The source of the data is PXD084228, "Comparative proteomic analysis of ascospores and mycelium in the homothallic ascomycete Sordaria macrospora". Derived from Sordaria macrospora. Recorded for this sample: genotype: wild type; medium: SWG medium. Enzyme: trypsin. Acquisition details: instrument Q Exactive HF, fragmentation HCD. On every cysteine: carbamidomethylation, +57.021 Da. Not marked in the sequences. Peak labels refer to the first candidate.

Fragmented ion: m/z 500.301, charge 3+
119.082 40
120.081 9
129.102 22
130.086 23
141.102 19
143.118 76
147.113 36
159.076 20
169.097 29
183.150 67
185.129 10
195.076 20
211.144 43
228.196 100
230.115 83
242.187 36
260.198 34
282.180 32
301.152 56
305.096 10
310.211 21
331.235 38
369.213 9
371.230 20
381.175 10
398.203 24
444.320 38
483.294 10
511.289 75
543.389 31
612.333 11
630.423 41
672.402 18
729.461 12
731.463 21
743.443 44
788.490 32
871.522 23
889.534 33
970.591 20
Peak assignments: 147.113 y1 +K, 260.198 y2 +I, 331.235 y3 +A, 444.320 y4 +I, 543.389 y5 +V, 630.423 y6 +S, 731.463 y7 +T, 788.490 y8 +G, 889.534 y9 +T, 230.115 b2 +TQ, 301.152 b3 +A, 398.203 b4 +P, 511.289 b5 +I, 129.102 y1-H2O, 130.086 y1-NH3, 242.187 y2-H2O, 871.522 y9-H2O, 970.591 y10-H2O, 381.175 b4-NH3, 483.294 a5, 141.102 internal-AP-CO, 159.076 internal-TG, 169.097 internal-AP, 183.150 internal-PI-CO, 185.129 internal-IA, 211.144 internal-PI, 282.180 internal-API, 310.211 internal-PIV, 371.230 internal-IVTG
What it could be:
1. TQAPIVTGTSVIAIK - 99%
Modified residues: none | Elemental formula: C67H119N17O21 | Calculated mass: 1497.8766 Da | Intensity explained: 73% | Bond coverage: 13 of 14 | Source protein: Proteasome subunit beta (SMACR_00313, A0A8S9A878) | Protein positions: 33-47 | Protein's organism: Sordaria macrospora | Neutral mass: 1497.881 Da | Termini: one end was not made by the enzyme | Residues whose order the peaks leave open: T1-Q2